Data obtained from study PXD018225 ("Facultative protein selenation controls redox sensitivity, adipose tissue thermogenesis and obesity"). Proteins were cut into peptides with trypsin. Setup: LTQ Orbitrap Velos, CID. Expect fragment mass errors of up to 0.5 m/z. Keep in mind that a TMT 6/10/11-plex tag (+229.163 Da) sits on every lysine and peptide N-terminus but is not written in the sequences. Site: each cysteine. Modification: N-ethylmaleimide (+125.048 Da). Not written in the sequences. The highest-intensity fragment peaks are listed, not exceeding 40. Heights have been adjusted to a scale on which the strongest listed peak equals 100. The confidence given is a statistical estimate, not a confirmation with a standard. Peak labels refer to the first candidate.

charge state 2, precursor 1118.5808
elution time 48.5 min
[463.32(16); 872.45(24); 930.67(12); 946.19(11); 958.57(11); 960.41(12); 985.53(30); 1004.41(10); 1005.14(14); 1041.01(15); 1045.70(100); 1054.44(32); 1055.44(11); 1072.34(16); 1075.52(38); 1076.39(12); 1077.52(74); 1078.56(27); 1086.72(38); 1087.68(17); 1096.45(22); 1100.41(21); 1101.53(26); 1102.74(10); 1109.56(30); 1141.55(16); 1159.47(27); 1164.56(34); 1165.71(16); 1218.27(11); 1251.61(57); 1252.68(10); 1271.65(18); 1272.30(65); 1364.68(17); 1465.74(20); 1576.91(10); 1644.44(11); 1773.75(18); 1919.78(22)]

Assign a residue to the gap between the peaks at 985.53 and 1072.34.
It works out to 86.81, which fits serine (S) (residue mass 87.03).

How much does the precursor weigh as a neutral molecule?
Neutral mass: 2235.147 Da; formula: (m/z − 1.00728) × 2.

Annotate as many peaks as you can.
y2	463.32
b5	872.45
y15^2+	960.41
b6	985.53
b7-H2O	1054.44
b7-H2O M+1	1055.44
b7	1072.34
y8	1077.52
y8 M+1	1078.56
p-H2O^2+	1109.56
b8-H2O	1141.55
b8	1159.47
y9	1164.56
y9 M+1	1165.71
y10	1251.61
y10 M+1	1252.68
y11	1364.68
y12	1465.74
b14	1773.75
y15	1919.78

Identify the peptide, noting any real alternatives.
SPCETISSPSSTLESK [99%]

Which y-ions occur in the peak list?
y2, y8, y9, y10, y11, y12 and y15.

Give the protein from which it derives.
Protein TANC1 (Tanc1, Q0VGY8), residues 204 to 219.

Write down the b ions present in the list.
b5, b6, b7, b8 and b14.